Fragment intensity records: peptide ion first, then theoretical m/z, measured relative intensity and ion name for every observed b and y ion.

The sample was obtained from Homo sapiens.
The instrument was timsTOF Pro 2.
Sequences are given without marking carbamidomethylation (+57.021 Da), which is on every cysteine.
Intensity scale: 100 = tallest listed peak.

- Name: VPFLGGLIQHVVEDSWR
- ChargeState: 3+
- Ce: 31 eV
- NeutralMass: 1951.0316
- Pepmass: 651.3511
#peak_mz|RelativeIntensity|annotation
344.197|26|b_3
448.230|29|y_3
514.251|100|y_8^2
514.302|27|b_5
531.808|74|b_10^2
563.257|14|y_4
571.324|26|b_6
581.343|59|b_11^2
691.365|37|y_11^2
692.300|49|y_5
719.875|43|y_12^2
748.386|45|y_13^2
791.368|50|y_6
804.928|59|y_14^2
878.462|52|y_15^2
890.437|13|y_7
925.551|81|b_9
926.989|71|y_16^2
1027.496|50|y_8
1155.554|42|y_9
1268.638|37|y_10
1495.765|12|y_13
//

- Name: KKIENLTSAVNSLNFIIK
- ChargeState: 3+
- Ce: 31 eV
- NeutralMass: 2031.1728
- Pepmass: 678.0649
#peak_mz|RelativeIntensity|annotation
257.197|11|b_2
260.197|34|y_2
370.281|92|b_3
373.281|23|y_3
414.253|85|b_7^2
457.769|61|b_8^2
493.287|100|b_9^2
499.324|74|b_4
520.349|12|y_4
524.313|59|y_9^2
542.822|68|b_10^2
599.843|40|b_11^2
613.367|10|b_5
634.392|33|y_5
643.359|68|b_12^2
699.901|30|b_13^2
726.451|40|b_6
747.476|49|y_6
756.923|11|b_14^2
827.499|36|b_7
830.457|77|b_15^2
834.508|42|y_7
948.551|71|y_8
952.546|23|y_17^2
985.568|27|b_9
1047.620|26|y_9
1084.636|28|b_10
1118.657|69|y_10
1205.689|64|y_11
1285.711|85|b_12
1306.737|11|y_12
//

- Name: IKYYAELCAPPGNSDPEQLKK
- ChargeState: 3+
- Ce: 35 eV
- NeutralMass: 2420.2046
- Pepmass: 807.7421
#peak_mz|RelativeIntensity|annotation
242.186|32|b_2
371.727|49|y_6^2
405.250|33|b_3
441.242|35|b_7^2
516.350|43|y_4
521.257|77|b_8^2
556.776|12|b_9^2
568.313|63|b_4
605.302|94|b_10^2
606.815|43|y_11^2
639.350|12|b_5
655.341|57|y_12^2
690.859|71|y_13^2
742.446|73|y_6
768.393|26|b_6
827.417|12|y_15^2
857.473|26|y_7
881.477|48|b_7
891.938|56|y_16^2
927.457|14|y_17^2
944.505|93|y_8
1008.988|12|y_18^2
1041.507|33|b_8
1058.548|12|y_9
1074.009|13|b_19^2
1090.520|46|y_19^2
1112.545|100|b_9
1115.569|12|y_10
1212.622|56|y_11
1309.675|12|y_12
//

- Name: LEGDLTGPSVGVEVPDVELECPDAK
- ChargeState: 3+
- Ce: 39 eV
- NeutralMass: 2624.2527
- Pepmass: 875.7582
#peak_mz|RelativeIntensity|annotation
333.177|12|y_3
415.182|27|b_4
430.230|30|y_4
590.260|42|y_5
629.314|24|b_6
636.792|100|y_11^2
686.327|90|y_12^2
686.336|57|b_7
719.303|30|y_6
832.387|47|y_7
870.420|45|b_9
961.430|61|y_8
969.489|30|b_10
1060.498|61|y_9
1125.579|47|b_12
1175.525|45|y_10
1254.621|27|b_13
1272.578|60|y_11
1353.690|34|b_14
1500.689|37|y_13
//

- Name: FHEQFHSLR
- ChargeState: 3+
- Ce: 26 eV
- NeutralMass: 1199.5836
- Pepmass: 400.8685
#peak_mz|RelativeIntensity|annotation
288.203|64|y_2
330.185|41|y_5^2
375.235|94|y_3
414.177|68|b_3
512.294|100|y_4
542.236|31|b_4
659.362|51|y_5
689.304|29|b_5
787.421|13|y_6
//

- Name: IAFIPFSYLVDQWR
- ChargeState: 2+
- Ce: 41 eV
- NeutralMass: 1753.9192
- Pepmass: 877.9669
#peak_mz|RelativeIntensity|annotation
332.197|100|b_3
361.198|10|y_2
445.281|5|b_4
489.257|15|y_3
542.334|8|b_5
604.284|18|y_4
689.402|17|b_6
703.352|13|y_5
776.434|35|b_7
816.436|18|y_6
939.497|8|b_8
979.500|31|y_7
1066.532|13|y_8
1213.600|22|y_9
1310.653|57|y_10
1423.737|8|y_11
//

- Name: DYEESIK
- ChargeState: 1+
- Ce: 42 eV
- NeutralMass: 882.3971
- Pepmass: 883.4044
#peak_mz|RelativeIntensity|annotation
279.098|32|b_2
408.140|100|b_3
476.271|80|y_4
605.314|92|y_5
624.215|56|b_5
737.299|40|b_6
768.377|86|y_6
//

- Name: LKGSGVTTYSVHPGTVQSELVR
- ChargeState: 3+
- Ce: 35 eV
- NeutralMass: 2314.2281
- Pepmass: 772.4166
#peak_mz|RelativeIntensity|annotation
443.261|46|b_5
543.301|100|y_10^2
611.831|90|y_11^2
615.828|92|b_12^2
731.405|22|y_6
965.505|46|y_18^2
1009.021|22|y_19^2
1037.532|92|y_20^2
1085.595|92|y_10
//